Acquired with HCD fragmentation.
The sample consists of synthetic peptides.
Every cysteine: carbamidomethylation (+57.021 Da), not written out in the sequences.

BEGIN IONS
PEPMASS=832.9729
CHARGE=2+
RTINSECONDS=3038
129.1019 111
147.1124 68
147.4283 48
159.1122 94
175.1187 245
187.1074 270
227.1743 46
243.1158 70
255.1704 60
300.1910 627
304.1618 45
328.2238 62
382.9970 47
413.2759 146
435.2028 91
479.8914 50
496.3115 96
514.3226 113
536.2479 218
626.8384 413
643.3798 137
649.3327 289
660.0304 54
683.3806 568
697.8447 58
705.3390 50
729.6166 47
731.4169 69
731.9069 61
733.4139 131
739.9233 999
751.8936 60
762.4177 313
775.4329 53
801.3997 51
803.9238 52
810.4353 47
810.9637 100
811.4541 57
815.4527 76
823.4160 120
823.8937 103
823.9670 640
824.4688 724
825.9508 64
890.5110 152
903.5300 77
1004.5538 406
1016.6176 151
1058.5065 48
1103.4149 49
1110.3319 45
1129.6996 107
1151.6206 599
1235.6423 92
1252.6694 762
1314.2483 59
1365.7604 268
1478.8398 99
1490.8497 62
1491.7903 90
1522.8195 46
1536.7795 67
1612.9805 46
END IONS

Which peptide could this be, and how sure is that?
{"SVLLTFNKILTMER": 0.99}

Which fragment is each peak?
175.1187 -> y1, 304.1618 -> y2, 435.2028 -> y3, 536.2479 -> y4, 649.3327 -> y5, 762.4177 -> y6, 890.5110 -> y7, 1004.5538 -> y8, 1151.6206 -> y9, 1252.6694 -> y10, 626.8384 -> y10^2+, 1365.7604 -> y11, 683.3806 -> y11^2+, 1478.8398 -> y12, 739.9233 -> y12^2+, 187.1074 -> b2, 300.1910 -> b3, 413.2759 -> b4, 514.3226 -> b5, 775.4329 -> b7, 903.5300 -> b8, 1016.6176 -> b9, 1129.6996 -> b10, 1235.6423 -> y10-17, 496.3115 -> b5-18, 643.3798 -> b6-18, 159.1122 -> a2, 823.9670 -> precursor-18^2+, 227.1743 -> int LL, 328.2238 -> int LLT, 824.4688 -> precursor-18^2+ isotope